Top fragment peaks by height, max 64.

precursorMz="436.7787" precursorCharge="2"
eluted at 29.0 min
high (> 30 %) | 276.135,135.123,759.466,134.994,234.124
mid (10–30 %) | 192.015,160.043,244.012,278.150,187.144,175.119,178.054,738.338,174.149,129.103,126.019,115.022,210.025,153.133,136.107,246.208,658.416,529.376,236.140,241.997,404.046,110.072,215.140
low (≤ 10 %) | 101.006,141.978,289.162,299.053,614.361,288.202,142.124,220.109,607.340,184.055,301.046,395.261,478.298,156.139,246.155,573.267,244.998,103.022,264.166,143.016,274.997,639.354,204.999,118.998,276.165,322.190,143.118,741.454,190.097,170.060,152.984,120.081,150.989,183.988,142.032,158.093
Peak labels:
- 135.123: y1-H2O
- 136.107: y1-NH3
- 153.133: y1
- 187.144: a2
- 215.140: b2
- 264.166: y2-H2O
- 395.261: y3
- 478.298: b4
- 529.376: y4
- 658.416: y5
- 741.454: y6-H2O
- 759.466: y6
Peptide call: ITEK(+6)LEK(+6)
Probability: 99%
Molecular formula: C26[13C]12H69N9O13
Matched intensity: 25%
Bonds covered: 5 of 6
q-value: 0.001
Order not fixed by the main ion series: L5-E6

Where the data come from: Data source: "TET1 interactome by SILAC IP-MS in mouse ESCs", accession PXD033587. Sample species: Mus musculus. The sample: material: embryonic stem cells; silac mix: Tet1 FLAG IP (light) vs empty vector IP (heavy). Enzyme used for proteolysis: trypsin. MS/MS on LTQ Orbitrap Velos, fragmentation by HCD.